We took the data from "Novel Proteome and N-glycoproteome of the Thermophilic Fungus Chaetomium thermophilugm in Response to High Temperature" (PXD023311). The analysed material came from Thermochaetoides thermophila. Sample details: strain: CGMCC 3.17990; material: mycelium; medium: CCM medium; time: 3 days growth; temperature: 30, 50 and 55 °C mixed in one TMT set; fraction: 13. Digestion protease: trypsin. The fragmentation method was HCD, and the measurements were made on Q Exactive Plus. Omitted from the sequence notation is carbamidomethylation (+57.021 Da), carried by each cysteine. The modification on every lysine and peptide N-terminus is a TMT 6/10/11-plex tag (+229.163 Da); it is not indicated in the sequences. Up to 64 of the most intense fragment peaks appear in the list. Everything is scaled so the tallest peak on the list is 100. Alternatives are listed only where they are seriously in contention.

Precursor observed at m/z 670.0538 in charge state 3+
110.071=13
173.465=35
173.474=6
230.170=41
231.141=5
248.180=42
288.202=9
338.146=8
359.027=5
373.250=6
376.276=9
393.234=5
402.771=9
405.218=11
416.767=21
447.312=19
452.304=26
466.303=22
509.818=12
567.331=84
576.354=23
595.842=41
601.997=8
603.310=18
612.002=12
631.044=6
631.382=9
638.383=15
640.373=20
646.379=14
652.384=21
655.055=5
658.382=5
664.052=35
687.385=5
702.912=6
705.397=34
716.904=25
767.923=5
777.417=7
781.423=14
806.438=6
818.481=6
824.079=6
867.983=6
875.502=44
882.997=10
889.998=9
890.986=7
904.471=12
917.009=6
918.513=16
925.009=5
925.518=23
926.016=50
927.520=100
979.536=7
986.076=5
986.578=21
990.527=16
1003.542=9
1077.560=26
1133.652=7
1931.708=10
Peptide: KGTSVSDGLEEKA
Chance of being right: 99%
Close rivals: nothing close
PTMs: only the fixed ones
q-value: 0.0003
Protein: Uncharacterized protein (CTHT_0005100, G0RY20)
Location: 117-129
Taxon: Chaetomium thermophilum
Residues the ladder does not order: K1-T3, K12-A13
Peak assignments:
110.071=13 [?]
173.465=35 [?]
173.474=6 [?]
230.170=41 [intact tag]
231.141=5 [?]
248.180=42 [?]
288.202=9 [?]
338.146=8 [?]
359.027=5 [?]
373.250=6 [b3++]
376.276=9 [?]
393.234=5 [?]
402.771=9 [?]
405.218=11 [?]
416.767=21 [b4++]
447.312=19 [y2]
452.304=26 [?]
466.303=22 [b5++]
509.818=12 [b6++]
567.331=84 [b7++]
576.354=23 [y3]
595.842=41 [b8++]
601.997=8 [?]
603.310=18 [?]
612.002=12 [?]
631.044=6 [?]
631.382=9 [?]
638.383=15 [?]
640.373=20 [?]
646.379=14 [?]
652.384=21 [b9++]
655.055=5 [?]
658.382=5 [?]
664.052=35 [parent-H2O+++]
687.385=5 [y4-H2O]
702.912=6 [?]
705.397=34 [y4]
716.904=25 [b10++]
767.923=5 [?]
777.417=7 [?]
781.423=14 [b11++]
806.438=6 [?]
818.481=6 [y5]
824.079=6 [?]
867.983=6 [?]
875.502=44 [y6]
882.997=10 [?]
889.998=9 [?]
890.986=7 [?]
904.471=12 [?]
917.009=6 [?]
918.513=16 [?]
925.009=5 [?]
925.518=23 [?]
926.016=50 [?]
927.520=100 [?]
979.536=7 [?]
986.076=5 [?]
986.578=21 [?]
990.527=16 [y7]
1003.542=9 [?]
1077.560=26 [y8]
1133.652=7 [b7]
1931.708=10 [?]